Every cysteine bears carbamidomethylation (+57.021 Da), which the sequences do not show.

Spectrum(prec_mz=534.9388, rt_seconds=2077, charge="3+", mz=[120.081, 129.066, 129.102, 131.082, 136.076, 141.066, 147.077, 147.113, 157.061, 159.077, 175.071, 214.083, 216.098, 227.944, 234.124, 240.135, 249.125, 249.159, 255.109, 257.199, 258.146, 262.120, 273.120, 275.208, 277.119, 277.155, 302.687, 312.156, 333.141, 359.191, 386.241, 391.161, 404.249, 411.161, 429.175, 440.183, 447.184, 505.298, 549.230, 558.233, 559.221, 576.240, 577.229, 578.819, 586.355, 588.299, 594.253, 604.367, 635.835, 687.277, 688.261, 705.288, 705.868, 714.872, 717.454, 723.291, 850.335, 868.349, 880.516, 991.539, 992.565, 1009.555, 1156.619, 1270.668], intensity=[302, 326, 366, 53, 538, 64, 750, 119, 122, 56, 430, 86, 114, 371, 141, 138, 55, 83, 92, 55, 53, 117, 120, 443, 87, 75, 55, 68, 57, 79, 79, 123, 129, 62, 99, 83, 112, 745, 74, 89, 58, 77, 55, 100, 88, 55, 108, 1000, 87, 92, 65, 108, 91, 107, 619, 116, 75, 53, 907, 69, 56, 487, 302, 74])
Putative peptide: SSGTNFEYIVTEKK (0.99)
Matched intensity: 88%; Bonds covered: 11 of 13; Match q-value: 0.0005; Peptide ends: one end was not made by the enzyme
Ion assignments:
imm F	120.081
y1-18	129.102
internal GT-28	131.082
imm Y	136.076
internal GT-18	141.066
a2	147.077
y1	147.113
b2-18	157.061
internal GT	159.077
b2	175.071
b3-18	214.083
internal TN	216.098
internal NF-28	234.124
internal EK-18	240.135
internal FE-28	249.125
internal YI-28	249.159
internal GTN-18	255.109
y2-18	257.199
internal EK	258.146
internal NF	262.120
internal GTN	273.120
y2	275.208
internal FE	277.119
internal YI	277.155
y5(2+)	302.687
b4	333.141
internal TEK	359.191
y3-18	386.241
internal NFE	391.161
y3	404.249
b5-18	429.175
internal FEY	440.183
b5	447.184
y4	505.298
b6-18	576.240
b6-17	577.229
y9(2+)	578.819
y5-18	586.355
b6	594.253
y5	604.367
y10(2+)	635.835
b7-18	705.288
y12-18(2+)	705.868
y12(2+)	714.872
y6	717.454
b7	723.291
b8-18	868.349
y7	880.516
y8-18	991.539
y8	1009.555
y9	1156.619
y10	1270.668

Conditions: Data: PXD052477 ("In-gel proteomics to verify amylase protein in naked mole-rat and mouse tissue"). Species listed for the study: Mus musculus and Heterocephalus glaber. Recorded for this sample: extract: in-gel tryptic digest. Proteins were digested with trypsin. The fragmentation method was HCD, and the measurements were made on Orbitrap Exploris 480.